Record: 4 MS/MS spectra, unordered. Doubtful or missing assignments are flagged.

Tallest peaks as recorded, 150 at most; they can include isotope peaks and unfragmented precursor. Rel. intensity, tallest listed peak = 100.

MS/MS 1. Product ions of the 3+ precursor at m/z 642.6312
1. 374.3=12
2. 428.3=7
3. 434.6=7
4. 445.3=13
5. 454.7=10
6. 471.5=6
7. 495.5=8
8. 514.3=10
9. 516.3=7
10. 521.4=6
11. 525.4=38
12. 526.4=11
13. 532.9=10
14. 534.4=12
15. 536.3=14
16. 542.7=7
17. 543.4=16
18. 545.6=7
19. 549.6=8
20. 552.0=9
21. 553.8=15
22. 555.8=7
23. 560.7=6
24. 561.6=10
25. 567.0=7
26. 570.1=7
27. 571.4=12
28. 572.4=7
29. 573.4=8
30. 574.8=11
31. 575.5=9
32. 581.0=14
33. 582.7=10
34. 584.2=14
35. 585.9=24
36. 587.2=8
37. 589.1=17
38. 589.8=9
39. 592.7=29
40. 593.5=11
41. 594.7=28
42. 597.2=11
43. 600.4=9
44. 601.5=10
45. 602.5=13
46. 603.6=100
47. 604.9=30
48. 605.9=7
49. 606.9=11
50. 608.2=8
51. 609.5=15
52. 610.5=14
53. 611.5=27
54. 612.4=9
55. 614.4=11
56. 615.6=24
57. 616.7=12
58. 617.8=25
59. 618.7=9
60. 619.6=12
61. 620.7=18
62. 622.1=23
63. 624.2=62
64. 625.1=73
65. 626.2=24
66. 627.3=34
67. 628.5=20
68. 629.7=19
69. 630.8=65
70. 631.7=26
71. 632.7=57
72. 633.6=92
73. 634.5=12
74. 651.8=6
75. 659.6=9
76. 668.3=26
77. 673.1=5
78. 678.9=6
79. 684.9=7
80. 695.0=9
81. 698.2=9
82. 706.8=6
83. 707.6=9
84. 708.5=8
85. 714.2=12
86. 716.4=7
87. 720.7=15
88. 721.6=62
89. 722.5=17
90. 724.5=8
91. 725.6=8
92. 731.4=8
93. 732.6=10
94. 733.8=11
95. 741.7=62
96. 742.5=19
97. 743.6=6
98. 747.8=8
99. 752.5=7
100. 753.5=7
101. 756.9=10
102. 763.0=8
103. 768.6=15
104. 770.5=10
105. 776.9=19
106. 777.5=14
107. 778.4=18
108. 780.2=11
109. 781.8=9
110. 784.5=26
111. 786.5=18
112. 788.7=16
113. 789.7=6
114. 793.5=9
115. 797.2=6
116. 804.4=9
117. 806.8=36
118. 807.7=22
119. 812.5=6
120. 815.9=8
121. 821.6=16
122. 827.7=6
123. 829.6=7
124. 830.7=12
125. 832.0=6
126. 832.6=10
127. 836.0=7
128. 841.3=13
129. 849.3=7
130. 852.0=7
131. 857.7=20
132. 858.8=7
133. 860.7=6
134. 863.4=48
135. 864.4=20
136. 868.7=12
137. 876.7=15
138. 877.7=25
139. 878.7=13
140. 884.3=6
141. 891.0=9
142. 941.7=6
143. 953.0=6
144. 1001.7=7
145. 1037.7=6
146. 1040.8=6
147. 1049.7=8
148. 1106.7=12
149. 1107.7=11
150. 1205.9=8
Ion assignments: y5 592.7; y6 721.6; y8 877.7; b7 806.8; b9 1049.7; b9^2 525.4; b10 1106.7; b11 1205.9; b11^2 603.6; b12^2 668.3; b13^2 741.7; b15^2 841.3; b16^2 876.7; y14^2 or b7-H2O 788.7; y6 13C 722.5; b7 13C 807.7; y8 13C 878.7
First choice: HVNPQDDNEGVEFAQAR
Match probability: 75%

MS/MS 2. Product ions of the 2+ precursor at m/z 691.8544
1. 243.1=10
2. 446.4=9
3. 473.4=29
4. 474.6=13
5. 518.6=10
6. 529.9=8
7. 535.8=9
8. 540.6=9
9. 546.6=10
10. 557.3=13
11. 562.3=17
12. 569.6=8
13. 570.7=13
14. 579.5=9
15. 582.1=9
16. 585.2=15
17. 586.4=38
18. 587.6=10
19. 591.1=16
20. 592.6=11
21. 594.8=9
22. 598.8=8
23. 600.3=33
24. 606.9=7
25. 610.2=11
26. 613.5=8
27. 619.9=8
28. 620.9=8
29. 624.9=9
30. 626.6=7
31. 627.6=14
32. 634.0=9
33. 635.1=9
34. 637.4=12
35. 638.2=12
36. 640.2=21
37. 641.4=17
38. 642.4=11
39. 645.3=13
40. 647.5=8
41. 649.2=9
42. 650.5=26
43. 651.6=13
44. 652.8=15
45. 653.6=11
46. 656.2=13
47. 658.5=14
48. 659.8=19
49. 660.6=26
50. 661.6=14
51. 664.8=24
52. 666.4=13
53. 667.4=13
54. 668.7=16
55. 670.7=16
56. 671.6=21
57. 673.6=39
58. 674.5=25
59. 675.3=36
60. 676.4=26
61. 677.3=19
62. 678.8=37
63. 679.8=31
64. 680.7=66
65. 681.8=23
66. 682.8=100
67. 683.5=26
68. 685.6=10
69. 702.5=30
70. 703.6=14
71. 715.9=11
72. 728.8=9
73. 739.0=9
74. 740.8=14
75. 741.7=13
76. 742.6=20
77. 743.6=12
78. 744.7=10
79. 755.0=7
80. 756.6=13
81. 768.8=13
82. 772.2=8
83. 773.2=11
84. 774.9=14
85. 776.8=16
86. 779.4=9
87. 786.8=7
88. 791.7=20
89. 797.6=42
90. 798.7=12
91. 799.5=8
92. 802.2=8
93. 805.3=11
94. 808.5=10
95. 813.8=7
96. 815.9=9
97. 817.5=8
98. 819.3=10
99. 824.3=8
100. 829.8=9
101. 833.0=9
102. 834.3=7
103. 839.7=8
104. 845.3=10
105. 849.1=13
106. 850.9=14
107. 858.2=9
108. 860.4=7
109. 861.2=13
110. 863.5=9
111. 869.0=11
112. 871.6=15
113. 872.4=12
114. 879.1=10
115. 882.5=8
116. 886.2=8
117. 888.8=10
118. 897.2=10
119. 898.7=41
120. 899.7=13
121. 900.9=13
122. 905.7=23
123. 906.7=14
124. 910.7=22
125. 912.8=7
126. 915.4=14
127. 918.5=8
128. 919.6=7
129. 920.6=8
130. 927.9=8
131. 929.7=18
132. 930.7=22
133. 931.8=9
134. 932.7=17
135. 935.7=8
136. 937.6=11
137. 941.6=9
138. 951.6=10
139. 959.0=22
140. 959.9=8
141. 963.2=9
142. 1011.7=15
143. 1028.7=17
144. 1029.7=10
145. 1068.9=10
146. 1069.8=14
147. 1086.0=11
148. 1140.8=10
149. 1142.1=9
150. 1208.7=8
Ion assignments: y4 446.4; y7 797.6; y8 898.7; y9 1011.7; y10 1140.8; b5 586.4; b8 937.6; b11 1208.7; b8-NH3 920.6; precursor-H2O^2 682.8; b5 13C 587.6; y7 13C 798.7; y8 13C 899.7
First choice: LEEITGM[+15.9949]FSALR
Match probability: 45%

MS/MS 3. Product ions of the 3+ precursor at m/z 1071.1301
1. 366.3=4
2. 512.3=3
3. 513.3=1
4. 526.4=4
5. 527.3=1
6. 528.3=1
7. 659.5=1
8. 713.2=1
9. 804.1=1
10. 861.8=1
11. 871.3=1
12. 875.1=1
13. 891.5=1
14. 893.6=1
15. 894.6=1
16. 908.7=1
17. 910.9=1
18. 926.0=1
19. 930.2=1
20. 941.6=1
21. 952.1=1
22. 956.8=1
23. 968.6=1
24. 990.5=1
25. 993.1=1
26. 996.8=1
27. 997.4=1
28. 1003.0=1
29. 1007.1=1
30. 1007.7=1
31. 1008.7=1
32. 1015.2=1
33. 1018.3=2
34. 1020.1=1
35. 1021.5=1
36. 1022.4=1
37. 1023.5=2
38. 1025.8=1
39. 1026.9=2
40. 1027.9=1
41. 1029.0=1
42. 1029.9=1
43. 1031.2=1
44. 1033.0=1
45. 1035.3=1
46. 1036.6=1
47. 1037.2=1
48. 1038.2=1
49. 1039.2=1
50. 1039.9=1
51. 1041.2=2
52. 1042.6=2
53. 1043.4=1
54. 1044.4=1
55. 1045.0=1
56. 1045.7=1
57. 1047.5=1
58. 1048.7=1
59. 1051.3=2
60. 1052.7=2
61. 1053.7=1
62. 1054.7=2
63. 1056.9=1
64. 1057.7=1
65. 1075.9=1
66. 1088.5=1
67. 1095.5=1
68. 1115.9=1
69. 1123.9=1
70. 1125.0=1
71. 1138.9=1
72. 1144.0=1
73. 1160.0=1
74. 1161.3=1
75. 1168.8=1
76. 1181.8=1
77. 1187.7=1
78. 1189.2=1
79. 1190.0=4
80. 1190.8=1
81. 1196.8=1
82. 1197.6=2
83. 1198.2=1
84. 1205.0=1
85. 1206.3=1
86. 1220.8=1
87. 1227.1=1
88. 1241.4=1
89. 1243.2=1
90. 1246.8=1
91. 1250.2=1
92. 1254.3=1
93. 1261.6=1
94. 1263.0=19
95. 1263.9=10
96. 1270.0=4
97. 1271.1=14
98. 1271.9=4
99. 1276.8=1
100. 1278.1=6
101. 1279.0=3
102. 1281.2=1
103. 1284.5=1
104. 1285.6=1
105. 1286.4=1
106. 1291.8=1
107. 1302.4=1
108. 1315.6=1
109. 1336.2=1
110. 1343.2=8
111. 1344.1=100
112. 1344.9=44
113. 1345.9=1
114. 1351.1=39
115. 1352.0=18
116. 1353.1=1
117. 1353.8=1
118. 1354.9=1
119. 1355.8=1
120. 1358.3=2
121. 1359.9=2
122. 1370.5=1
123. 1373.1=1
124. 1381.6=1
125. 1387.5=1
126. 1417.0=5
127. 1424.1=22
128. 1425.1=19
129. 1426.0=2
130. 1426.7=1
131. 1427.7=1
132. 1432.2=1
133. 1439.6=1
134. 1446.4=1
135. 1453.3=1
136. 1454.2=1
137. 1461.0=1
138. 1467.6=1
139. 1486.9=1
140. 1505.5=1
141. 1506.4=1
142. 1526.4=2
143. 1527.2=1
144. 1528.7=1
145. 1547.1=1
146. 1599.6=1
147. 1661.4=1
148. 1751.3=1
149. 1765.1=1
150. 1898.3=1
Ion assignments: -
First choice: no confident match

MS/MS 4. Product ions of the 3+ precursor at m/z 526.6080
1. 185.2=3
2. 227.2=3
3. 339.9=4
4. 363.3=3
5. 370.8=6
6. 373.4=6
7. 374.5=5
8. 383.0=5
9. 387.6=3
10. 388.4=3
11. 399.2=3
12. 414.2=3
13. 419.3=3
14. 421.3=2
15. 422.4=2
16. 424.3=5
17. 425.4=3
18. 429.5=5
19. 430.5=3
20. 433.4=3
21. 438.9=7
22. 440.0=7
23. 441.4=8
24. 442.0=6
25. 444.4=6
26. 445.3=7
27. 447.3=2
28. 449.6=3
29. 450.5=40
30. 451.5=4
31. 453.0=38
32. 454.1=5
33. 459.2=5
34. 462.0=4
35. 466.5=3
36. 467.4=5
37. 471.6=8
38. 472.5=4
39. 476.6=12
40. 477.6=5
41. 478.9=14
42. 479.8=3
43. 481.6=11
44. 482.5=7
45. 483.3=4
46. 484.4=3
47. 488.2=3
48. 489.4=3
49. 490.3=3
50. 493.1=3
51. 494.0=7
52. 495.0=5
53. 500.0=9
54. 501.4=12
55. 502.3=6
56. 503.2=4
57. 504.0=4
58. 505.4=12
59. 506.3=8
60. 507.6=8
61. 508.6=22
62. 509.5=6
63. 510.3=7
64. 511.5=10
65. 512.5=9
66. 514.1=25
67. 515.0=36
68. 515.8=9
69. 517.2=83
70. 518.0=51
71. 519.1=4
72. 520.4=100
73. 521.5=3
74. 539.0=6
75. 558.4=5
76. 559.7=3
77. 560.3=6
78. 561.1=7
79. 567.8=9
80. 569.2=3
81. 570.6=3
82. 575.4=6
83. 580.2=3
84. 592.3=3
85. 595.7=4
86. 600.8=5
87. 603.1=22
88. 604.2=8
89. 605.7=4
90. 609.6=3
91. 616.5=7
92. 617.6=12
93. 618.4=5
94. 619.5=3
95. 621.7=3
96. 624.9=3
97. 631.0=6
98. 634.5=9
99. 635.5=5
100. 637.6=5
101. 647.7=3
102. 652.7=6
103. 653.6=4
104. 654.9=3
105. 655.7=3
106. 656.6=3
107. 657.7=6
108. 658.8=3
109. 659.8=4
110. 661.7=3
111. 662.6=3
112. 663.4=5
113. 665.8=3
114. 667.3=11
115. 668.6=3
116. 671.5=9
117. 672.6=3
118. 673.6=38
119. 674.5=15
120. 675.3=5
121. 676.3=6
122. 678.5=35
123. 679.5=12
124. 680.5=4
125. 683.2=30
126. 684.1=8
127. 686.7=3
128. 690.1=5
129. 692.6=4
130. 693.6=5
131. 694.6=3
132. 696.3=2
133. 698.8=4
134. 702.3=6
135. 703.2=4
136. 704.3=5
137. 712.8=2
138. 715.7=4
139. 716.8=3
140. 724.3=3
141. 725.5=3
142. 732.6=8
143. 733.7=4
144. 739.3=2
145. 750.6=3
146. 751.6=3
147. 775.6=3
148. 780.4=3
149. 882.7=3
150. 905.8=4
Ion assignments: -
First choice: no confident match

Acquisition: Sampled organism(s): Selaginella moellendorffii. The protease here was trypsin. The data come from Orbitrap Fusion Lumos. MS2 resolution: low (0.5 m/z tolerance).